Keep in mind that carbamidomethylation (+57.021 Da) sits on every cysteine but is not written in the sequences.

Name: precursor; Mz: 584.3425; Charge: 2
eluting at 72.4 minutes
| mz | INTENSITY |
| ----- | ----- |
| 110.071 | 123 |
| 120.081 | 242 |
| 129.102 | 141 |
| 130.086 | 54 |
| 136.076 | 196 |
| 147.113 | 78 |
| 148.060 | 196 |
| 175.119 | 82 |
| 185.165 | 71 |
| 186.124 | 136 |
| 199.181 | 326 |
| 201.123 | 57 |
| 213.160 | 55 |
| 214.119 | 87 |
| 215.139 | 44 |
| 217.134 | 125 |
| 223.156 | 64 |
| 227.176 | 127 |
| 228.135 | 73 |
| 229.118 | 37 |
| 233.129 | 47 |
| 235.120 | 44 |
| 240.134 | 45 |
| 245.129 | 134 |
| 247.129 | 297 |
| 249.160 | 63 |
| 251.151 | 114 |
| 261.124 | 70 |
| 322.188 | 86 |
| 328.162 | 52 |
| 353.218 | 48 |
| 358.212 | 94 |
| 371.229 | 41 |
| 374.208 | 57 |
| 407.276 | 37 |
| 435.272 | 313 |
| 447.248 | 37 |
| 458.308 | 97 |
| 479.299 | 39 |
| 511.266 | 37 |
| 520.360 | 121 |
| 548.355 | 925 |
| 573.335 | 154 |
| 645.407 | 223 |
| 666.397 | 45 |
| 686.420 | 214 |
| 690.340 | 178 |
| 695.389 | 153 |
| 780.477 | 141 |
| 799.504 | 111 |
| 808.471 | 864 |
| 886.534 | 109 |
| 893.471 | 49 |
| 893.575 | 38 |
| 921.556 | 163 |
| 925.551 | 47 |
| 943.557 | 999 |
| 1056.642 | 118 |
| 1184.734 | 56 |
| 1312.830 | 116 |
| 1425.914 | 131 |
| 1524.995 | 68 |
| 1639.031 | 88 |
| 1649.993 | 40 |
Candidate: HIALLPYIVE
Certainty: 99%
Chemical formula: C57H90N12O14
Theoretical neutral mass: 1166.6699 Da
Mass error: +0.4 ppm
Matched intensity: 43%
Cleavages seen: 8 of 9
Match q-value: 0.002
Precursor neutral mass: 1166.670 Da
Residues the ladder does not order: H1-I2
Assignments: 110.071 immonium H | 136.076 immonium Y | 148.060 y1 | 223.156 a2 | 229.118 y2-18 | 247.129 y2 | 251.151 b2 | 322.188 b3 | 374.208 int LPY | 407.276 a4 | 435.272 b4 | 520.360 a5 | 548.355 b5 | 645.407 b6 | 780.477 a7 | 808.471 b7 | 921.556 b8

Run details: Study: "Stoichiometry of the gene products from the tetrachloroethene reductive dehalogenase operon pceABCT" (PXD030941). Protease used: trypsin. Instrument for these spectra: Orbitrap Exploris 480.